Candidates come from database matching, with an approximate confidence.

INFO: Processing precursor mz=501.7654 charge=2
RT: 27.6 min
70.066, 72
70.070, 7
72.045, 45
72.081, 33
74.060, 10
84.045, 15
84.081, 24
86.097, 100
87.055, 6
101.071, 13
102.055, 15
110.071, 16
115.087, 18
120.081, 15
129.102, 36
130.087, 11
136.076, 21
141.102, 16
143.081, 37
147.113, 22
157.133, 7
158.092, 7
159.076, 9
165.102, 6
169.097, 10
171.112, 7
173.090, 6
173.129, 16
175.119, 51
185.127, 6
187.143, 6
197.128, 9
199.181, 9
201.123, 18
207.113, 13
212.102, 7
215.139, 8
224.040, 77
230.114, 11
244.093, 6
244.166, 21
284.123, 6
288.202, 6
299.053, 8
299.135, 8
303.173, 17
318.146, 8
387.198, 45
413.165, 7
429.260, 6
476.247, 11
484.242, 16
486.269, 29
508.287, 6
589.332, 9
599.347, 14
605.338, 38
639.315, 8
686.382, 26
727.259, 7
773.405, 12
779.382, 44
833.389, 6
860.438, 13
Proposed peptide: AASSSLVPDR
Confidence: confident, 99%
Also possible: nothing close
Mods: none; Monoisotopic mass: 1001.5142 Da; Mass error: +2.1 ppm; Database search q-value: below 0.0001; Precursor neutral mass: 1001.516 Da
Labelled peaks:
mz,ion
70.066,immonium P
72.081,immonium V
86.097,immonium L/I
115.087,a2
143.081,b2
158.092,y1-17
159.076,AS internal
173.129,SL-28 internal
175.119,y1
197.128,VP internal
201.123,SL internal
212.102,b3-18
230.114,b3
299.135,b4-18
387.198,y3
486.269,y4
599.347,y5
686.382,y6
773.405,y7
860.438,y8

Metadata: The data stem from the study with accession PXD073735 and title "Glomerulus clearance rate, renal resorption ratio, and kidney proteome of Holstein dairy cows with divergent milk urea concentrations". The sample was sourced from Bos taurus. The sample: strain: German Holstein; material: kidney cortex and medulla; medium: total mixed ration, 15% crude protein. Peptides were produced with trypsin as the protease. Note that the instrument was Q Exactive HF.